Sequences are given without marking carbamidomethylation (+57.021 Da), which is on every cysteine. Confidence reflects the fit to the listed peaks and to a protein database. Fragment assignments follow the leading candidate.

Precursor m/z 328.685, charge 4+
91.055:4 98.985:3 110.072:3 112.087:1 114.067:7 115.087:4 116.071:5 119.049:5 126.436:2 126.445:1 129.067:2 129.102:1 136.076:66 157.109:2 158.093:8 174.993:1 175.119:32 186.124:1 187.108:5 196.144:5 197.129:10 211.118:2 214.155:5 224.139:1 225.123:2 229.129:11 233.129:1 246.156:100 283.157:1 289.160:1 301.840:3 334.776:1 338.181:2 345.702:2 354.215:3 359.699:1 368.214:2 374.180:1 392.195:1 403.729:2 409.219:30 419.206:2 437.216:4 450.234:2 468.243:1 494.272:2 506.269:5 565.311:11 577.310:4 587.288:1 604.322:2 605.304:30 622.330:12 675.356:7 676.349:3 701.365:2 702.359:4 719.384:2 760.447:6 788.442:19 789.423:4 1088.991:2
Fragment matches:
175.119	y1 +R
246.156	y2 +A
409.219	y3 +Y
506.269	y4 +P
577.310	y5 +A
289.160	y5++
345.702	y6++ +I
622.330	b5
368.214	b6++ +I
403.729	b7++ +A
301.840	b8+++ +P
157.109	y1-H2O
158.093	y1-NH3
229.129	y2-NH3
392.195	y3-NH3
224.139	b2-H2O
225.123	b2-NH3
468.243	b4-NH3
604.322	b5-H2O
605.304	b5-NH3
359.699	b6-NH3++
788.442	b7-H2O
789.423	b7-NH3
214.155	a2
437.216	DHIA internal
494.272	IKDH internal
110.072	H immonium
112.087	R-NH3 immonium
136.076	Y immonium
Best match: QIKDHIAPYAR (99%)
Formula: C59H94N18O16
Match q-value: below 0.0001
Protein match: Glycerol-3-phosphate dehydrogenase [NAD(+)] (SMACR_01427, A0A8S8ZVL7)
Residues: 247-257
Taxon: Sordaria macrospora
Measured neutral mass: 1310.711 Da

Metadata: Taxonomy: Sordaria macrospora. Enzyme used for proteolysis: trypsin.